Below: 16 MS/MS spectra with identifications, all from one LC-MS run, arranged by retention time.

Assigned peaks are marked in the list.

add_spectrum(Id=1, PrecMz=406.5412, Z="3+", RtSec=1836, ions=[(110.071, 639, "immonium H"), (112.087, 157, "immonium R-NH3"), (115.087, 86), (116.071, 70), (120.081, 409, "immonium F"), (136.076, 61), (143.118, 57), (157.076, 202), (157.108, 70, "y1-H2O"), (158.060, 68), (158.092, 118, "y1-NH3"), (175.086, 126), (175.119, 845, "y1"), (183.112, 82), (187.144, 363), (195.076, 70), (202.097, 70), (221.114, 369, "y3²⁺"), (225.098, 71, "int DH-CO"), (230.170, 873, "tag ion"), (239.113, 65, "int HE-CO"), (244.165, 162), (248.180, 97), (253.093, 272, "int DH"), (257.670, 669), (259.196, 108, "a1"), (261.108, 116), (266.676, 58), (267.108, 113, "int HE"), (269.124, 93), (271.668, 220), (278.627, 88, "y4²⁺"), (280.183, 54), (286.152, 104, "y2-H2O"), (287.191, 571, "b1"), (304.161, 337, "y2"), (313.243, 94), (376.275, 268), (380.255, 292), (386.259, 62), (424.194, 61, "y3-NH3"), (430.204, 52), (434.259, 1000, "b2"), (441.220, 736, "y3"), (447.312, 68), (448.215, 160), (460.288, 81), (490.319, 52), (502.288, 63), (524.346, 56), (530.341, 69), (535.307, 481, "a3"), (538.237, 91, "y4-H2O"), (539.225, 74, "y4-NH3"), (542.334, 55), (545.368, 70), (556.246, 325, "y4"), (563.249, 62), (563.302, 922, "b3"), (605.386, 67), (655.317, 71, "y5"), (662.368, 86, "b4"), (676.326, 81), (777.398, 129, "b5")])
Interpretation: [TMT6plex]-GFEVDHER
Estimated confidence: secure
Close rivals: none
Elemental formula: C50[13C]4H81N14[15N]O17
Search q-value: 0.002
Cleavage: one end was not made by the enzyme

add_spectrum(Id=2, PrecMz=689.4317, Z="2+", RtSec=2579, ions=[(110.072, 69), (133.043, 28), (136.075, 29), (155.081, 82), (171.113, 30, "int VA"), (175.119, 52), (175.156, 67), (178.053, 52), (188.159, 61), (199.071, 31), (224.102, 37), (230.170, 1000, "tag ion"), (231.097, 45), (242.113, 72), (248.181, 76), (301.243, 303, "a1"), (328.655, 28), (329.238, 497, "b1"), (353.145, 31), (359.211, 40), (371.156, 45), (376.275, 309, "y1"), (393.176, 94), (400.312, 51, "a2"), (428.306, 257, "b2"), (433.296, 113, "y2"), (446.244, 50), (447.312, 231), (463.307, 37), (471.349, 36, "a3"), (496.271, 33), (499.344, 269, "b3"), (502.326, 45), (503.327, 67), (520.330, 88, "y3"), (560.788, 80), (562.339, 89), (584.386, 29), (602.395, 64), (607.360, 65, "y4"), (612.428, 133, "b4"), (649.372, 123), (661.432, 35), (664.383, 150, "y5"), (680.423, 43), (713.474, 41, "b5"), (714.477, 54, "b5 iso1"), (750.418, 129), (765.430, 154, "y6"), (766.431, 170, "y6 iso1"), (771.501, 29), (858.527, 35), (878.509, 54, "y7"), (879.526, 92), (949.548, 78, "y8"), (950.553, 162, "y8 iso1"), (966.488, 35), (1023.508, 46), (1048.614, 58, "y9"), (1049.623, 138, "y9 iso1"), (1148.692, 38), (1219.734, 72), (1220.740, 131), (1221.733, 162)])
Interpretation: [TMT6plex]-VVALTGSSGK[TMT6plex] via the M+1 peak
Estimated confidence: secure
Close rivals: none
Elemental formula: C55[13C]8H111N13[15N]2O18
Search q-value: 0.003

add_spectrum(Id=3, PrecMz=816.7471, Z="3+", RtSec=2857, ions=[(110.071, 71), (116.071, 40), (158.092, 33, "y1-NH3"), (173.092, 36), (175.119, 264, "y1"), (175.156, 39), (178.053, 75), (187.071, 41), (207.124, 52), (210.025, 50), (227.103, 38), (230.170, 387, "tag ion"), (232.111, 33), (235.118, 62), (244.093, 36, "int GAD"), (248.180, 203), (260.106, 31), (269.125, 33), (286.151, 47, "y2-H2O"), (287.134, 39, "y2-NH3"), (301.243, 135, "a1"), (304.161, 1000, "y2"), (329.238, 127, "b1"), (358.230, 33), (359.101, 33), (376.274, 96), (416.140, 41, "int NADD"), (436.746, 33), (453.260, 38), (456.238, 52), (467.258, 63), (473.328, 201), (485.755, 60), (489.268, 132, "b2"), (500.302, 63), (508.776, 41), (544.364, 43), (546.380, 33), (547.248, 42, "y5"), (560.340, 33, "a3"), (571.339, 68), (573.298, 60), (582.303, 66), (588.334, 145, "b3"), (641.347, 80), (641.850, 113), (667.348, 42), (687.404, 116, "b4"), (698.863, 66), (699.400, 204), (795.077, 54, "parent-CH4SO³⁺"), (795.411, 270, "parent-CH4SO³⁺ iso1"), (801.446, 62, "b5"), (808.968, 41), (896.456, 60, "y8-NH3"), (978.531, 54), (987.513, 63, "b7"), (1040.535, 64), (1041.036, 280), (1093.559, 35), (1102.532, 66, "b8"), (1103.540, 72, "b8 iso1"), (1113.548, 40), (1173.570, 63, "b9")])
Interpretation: [TMT6plex]-VC[Carbamidomethyl]VVNADDALTM[Oxidation]PIRGADER via the M+1 peak
Estimated confidence: secure
Close rivals: none
Elemental formula: C98[13C]4H172N29[15N]O35S2
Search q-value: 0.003

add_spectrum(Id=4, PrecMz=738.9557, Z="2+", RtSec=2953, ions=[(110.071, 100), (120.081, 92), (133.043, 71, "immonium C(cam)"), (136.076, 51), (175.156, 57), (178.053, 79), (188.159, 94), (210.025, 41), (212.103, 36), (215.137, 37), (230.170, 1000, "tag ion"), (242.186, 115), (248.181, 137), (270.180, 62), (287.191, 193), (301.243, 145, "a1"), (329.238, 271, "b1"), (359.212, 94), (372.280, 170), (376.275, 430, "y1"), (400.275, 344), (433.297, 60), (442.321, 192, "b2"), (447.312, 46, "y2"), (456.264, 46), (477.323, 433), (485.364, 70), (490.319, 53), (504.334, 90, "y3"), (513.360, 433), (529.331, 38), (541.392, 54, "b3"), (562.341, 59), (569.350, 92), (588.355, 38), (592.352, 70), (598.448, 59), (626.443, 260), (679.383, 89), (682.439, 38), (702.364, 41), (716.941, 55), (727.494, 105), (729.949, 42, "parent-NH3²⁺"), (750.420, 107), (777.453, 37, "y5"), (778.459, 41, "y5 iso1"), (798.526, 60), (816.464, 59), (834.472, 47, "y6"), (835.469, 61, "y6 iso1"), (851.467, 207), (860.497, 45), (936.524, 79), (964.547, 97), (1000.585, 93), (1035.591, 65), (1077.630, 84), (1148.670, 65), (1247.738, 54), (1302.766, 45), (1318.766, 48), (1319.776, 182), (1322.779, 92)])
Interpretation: [TMT6plex]-VIVTGC[Carbamidomethyl]LGAK[TMT6plex] via the M+1 peak
Estimated confidence: secure
Close rivals: none
Elemental formula: C60[13C]8H120N14[15N]2O17S
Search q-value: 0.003

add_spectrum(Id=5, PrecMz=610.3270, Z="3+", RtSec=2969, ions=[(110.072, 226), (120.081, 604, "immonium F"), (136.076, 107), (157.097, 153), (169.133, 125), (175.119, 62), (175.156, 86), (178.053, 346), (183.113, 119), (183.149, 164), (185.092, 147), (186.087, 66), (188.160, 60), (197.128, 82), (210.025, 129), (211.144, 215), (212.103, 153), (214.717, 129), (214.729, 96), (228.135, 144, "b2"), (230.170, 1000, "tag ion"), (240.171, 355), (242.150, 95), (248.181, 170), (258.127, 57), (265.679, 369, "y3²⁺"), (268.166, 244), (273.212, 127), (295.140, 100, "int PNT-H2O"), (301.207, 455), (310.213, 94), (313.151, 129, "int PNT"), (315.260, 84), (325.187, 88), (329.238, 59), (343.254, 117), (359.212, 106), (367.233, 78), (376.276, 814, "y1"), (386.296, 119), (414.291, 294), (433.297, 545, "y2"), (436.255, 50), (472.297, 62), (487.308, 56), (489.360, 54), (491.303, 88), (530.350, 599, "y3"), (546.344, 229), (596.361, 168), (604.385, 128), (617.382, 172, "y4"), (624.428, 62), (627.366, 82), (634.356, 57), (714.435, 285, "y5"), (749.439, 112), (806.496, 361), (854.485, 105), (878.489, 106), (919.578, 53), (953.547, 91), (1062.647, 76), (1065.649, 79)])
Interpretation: INAEDPNTFLPSPGK[TMT6plex]
Estimated confidence: probable
Close rivals: none
Elemental formula: C79[13C]4H130N19[15N]O26
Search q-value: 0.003

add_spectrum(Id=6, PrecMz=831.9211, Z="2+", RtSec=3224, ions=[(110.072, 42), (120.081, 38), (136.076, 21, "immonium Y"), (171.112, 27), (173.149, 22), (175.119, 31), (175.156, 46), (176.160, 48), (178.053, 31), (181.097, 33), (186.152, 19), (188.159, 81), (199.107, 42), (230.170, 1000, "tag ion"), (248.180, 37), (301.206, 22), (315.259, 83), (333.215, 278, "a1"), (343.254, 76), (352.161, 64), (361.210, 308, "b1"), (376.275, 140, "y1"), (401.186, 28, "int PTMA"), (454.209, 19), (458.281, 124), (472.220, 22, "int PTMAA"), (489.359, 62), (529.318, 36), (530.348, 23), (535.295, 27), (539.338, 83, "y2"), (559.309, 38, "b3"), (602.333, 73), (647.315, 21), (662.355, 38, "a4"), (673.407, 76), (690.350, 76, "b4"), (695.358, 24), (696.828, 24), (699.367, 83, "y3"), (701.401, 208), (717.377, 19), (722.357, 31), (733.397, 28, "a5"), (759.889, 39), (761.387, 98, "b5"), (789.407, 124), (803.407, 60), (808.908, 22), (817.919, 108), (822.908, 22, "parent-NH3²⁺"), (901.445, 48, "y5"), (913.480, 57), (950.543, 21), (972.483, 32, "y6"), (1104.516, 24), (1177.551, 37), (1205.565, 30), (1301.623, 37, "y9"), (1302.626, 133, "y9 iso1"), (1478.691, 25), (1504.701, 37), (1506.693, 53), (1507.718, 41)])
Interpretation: [TMT6plex]-MPTMAAMC[Carbamidomethyl]YK[TMT6plex] via the M+1 peak
Estimated confidence: secure
Close rivals: none
Elemental formula: C66[13C]8H122N14[15N]2O18S4
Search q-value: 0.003

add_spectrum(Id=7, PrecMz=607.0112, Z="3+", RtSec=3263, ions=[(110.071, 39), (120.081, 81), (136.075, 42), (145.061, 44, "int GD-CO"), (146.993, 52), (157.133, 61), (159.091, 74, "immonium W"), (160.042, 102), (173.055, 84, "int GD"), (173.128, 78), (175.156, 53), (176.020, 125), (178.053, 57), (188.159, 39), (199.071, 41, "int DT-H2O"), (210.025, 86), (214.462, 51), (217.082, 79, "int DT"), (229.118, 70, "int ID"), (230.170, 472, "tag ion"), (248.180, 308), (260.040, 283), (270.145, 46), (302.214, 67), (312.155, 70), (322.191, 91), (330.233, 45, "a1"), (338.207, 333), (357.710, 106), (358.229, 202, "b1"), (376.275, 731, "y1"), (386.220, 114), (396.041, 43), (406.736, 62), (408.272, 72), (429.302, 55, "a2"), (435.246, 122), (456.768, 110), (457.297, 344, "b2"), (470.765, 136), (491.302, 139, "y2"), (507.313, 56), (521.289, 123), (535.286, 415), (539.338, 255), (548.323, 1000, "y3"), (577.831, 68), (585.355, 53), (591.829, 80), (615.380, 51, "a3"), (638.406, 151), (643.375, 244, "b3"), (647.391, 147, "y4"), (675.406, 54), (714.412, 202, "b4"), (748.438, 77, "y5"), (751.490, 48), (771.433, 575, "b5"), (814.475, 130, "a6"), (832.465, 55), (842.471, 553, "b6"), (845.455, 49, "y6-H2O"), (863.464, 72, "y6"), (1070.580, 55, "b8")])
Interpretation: [TMT6plex]-QVWAGAIDTVGDK[TMT6plex] via the M+1 peak
Estimated confidence: secure
Close rivals: none
Elemental formula: C76[13C]8H134N18[15N]2O24
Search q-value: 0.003

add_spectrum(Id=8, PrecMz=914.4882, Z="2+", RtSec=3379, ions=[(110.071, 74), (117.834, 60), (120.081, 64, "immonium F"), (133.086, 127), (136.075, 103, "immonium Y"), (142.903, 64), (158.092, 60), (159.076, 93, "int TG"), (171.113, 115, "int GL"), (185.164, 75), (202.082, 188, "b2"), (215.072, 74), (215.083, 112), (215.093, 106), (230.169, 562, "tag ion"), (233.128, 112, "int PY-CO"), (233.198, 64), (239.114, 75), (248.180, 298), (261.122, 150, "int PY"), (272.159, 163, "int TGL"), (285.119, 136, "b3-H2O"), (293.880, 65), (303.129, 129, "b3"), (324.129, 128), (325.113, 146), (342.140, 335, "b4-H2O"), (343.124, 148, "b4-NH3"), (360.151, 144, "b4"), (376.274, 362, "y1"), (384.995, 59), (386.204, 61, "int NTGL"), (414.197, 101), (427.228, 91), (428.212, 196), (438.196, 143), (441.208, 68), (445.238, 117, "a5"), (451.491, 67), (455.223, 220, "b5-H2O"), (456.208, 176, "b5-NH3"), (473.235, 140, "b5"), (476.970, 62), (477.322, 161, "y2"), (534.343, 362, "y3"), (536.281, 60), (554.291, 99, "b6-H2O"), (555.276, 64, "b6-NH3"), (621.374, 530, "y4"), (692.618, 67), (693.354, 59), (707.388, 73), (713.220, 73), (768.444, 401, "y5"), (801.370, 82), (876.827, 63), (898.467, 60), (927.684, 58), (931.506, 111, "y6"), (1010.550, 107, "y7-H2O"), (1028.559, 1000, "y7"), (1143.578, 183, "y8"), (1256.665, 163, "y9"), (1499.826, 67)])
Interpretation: SNTGLVIDPYFSGTK[TMT6plex]
Estimated confidence: secure
Close rivals: none
Elemental formula: C80[13C]4H131N18[15N]O26
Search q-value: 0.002

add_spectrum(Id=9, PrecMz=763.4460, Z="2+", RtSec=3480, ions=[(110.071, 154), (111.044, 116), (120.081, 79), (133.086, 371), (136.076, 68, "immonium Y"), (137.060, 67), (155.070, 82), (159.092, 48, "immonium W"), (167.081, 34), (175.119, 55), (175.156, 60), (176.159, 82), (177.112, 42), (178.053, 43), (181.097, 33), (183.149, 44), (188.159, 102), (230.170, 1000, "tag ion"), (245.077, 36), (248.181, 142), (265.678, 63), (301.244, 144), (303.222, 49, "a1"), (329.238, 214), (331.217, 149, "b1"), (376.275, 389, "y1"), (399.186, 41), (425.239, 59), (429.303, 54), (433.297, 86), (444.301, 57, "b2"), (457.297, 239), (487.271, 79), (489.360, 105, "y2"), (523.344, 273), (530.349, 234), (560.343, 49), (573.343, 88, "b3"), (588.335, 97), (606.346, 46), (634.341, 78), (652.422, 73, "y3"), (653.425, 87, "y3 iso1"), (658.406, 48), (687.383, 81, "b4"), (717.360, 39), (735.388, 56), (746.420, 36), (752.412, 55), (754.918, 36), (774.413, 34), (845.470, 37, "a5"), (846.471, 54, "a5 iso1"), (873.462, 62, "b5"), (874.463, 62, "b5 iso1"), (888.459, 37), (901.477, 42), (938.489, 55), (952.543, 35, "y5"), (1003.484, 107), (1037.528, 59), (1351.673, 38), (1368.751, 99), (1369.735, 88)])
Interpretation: [TMT6plex]-TIENWYLK[TMT6plex] via the M+1 peak
Estimated confidence: secure
Close rivals: none
Elemental formula: C67[13C]8H115N13[15N]2O18
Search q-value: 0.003

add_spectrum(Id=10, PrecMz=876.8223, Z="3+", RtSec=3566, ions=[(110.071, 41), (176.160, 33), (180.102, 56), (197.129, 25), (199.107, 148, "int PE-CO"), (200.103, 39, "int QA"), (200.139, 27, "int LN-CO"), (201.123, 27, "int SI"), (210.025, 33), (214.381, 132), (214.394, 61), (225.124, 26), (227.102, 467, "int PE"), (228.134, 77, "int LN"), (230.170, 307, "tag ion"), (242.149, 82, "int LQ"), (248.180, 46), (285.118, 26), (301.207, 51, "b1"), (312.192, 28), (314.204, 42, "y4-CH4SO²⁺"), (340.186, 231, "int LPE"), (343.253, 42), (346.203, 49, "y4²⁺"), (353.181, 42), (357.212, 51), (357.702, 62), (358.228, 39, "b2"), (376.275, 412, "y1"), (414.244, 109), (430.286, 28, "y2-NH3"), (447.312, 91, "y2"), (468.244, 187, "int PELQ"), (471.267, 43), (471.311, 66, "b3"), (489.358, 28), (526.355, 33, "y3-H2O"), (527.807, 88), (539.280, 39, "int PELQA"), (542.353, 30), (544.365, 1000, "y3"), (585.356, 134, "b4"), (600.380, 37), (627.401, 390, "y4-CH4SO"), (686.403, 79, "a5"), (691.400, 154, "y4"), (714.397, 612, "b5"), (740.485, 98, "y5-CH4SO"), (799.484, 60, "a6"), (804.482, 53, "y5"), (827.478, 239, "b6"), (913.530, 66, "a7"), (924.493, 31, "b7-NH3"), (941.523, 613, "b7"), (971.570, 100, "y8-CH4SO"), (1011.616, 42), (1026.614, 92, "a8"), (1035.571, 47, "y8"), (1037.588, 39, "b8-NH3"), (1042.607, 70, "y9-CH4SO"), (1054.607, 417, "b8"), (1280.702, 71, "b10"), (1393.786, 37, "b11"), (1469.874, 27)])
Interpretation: [TMT6plex]-AGLNEINLPELQAGSSIM[Oxidation]PAK[TMT6plex] via the M+1 peak
Estimated confidence: secure
Close rivals: none
Elemental formula: C109[13C]8H197N27[15N]2O36S
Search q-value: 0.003

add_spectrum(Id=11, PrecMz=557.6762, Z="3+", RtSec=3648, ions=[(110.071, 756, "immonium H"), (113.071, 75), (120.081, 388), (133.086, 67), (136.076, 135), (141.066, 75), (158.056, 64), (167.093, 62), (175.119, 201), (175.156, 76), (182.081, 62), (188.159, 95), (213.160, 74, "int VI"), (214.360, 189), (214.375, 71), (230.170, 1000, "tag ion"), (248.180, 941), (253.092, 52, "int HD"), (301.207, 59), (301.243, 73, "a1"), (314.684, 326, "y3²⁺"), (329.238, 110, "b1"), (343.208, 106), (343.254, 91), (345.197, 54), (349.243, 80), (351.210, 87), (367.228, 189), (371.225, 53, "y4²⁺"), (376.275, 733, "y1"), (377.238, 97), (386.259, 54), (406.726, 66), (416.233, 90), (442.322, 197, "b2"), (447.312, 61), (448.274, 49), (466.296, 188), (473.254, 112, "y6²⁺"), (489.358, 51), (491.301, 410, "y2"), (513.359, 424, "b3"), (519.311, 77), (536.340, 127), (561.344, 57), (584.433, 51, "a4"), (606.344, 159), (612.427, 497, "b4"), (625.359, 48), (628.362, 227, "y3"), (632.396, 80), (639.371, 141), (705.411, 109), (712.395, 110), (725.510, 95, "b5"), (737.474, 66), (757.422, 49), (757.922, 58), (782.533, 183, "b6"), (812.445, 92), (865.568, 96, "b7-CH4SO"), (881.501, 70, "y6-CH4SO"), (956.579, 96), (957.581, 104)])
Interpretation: [TMT6plex]-VLAVIGM[Oxidation]LHDK[TMT6plex] via the M+1 peak
Estimated confidence: secure
Close rivals: none
Elemental formula: C70[13C]8H134N16[15N]2O19S
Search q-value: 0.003

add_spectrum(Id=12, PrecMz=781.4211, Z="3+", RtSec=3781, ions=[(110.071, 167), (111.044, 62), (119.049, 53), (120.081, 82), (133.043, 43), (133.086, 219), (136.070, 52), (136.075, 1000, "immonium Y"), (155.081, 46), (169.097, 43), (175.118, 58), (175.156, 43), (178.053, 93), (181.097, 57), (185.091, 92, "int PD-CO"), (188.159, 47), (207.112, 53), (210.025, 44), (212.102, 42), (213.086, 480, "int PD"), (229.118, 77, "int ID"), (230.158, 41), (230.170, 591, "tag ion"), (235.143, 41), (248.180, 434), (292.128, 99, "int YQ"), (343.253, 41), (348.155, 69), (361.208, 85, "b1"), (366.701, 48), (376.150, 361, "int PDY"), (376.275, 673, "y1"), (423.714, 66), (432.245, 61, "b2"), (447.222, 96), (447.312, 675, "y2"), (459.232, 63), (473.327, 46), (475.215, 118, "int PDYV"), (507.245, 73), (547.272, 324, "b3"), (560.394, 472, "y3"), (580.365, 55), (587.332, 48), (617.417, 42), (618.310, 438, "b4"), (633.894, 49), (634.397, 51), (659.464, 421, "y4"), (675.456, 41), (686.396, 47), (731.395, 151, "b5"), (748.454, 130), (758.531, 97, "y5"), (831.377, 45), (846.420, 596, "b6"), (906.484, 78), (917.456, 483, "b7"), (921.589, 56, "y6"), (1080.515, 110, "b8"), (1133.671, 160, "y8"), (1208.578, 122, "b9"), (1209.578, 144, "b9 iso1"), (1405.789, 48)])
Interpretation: [TMT6plex]-MADAIDAYQPDYVVLAK[TMT6plex] via the M+1 peak
Estimated confidence: secure
Close rivals: none
Elemental formula: C101[13C]8H171N21[15N]2O31S
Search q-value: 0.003

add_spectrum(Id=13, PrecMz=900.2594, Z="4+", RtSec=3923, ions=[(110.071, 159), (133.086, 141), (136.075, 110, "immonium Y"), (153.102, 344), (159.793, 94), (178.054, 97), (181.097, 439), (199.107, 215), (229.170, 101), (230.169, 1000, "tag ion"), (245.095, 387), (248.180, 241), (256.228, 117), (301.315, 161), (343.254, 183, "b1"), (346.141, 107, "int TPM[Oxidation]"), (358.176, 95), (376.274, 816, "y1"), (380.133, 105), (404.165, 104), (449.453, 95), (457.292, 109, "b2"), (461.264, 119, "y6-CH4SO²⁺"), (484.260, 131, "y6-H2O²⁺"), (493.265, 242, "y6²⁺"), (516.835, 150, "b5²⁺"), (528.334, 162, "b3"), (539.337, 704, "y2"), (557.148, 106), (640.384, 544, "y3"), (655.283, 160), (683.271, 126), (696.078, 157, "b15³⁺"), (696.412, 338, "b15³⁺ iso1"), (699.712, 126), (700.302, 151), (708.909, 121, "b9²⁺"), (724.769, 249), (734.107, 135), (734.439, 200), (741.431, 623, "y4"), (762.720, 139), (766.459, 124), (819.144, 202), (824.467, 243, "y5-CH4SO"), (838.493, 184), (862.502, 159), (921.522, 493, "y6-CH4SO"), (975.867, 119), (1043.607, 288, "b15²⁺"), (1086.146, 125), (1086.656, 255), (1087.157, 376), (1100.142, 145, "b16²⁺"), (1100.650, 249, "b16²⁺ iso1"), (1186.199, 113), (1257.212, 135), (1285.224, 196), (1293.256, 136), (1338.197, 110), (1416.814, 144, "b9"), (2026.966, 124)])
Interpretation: [TMT6plex]-INAFK[TMT6plex]PTADRPFVLGLPTGGTPM[Oxidation]TTYK[TMT6plex] via the M+1 peak
Estimated confidence: probable
Close rivals: none
Elemental formula: C157[13C]12H269N36[15N]3O44S
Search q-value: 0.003

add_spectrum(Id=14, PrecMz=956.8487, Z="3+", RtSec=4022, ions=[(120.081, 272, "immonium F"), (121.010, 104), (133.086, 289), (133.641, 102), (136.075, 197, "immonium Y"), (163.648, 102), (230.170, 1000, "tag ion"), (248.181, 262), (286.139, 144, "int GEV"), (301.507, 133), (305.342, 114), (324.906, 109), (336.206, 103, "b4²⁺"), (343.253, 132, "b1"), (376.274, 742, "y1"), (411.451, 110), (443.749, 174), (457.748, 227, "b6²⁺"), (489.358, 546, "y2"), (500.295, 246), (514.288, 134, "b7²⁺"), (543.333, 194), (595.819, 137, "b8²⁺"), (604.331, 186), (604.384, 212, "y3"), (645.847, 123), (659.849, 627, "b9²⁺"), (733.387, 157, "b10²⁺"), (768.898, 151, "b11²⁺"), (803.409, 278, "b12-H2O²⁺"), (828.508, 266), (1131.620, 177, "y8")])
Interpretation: [TMT6plex]-IGRDNEIYQFASIGEVNQDLK[TMT6plex] via the M+1 peak
Estimated confidence: secure
Close rivals: none
Elemental formula: C121[13C]8H205N31[15N]2O40
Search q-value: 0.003

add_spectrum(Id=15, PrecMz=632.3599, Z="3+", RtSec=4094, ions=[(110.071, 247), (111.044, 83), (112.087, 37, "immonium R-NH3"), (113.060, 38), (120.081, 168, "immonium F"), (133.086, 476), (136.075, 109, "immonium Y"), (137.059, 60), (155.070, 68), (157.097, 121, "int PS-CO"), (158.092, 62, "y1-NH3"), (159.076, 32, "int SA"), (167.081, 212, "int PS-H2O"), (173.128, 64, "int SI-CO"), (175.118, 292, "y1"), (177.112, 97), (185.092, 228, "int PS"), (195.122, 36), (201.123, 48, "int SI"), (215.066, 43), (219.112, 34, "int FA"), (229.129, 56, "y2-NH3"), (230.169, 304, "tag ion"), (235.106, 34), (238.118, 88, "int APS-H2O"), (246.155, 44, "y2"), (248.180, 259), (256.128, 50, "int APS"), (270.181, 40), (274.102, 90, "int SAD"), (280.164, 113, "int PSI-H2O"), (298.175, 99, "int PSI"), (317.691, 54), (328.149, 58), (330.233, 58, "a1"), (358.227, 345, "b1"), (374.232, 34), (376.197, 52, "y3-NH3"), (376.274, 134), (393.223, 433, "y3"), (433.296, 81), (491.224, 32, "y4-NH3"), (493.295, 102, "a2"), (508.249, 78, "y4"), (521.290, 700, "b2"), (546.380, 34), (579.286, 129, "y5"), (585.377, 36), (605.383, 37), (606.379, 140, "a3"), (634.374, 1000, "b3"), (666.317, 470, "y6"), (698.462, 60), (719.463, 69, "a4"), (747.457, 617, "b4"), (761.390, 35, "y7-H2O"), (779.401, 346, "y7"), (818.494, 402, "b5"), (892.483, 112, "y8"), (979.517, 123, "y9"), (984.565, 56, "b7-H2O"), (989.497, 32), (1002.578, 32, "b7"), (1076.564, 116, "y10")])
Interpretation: [TMT6plex]-QYLIAPSILSADFAR via the M+1 peak
Estimated confidence: secure
Close rivals: none
Elemental formula: C85[13C]4H141N20[15N]O24
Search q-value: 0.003

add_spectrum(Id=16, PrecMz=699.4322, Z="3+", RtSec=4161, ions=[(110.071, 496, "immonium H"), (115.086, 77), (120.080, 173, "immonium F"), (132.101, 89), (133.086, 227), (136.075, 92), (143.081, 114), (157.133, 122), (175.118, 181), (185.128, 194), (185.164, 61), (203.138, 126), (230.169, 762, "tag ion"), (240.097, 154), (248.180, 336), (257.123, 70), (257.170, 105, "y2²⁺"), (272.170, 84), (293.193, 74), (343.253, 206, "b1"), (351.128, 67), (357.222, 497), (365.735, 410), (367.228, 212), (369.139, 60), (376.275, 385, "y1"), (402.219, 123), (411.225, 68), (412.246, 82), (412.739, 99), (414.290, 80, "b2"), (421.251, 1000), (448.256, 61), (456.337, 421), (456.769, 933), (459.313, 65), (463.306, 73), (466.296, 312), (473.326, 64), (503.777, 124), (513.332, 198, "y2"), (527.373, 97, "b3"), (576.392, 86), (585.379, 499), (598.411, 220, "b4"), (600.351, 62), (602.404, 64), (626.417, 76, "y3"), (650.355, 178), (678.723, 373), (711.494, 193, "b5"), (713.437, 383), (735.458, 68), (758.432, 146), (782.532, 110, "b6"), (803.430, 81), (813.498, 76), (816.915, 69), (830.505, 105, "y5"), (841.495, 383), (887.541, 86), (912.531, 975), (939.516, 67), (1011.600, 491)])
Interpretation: [TMT6plex]-LAIALAQEGGIGFIHK[TMT6plex]
Estimated confidence: probable
Close rivals: none
Elemental formula: C92[13C]8H164N22[15N]2O24
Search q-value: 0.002

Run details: Digestion of the proteins employed trypsin.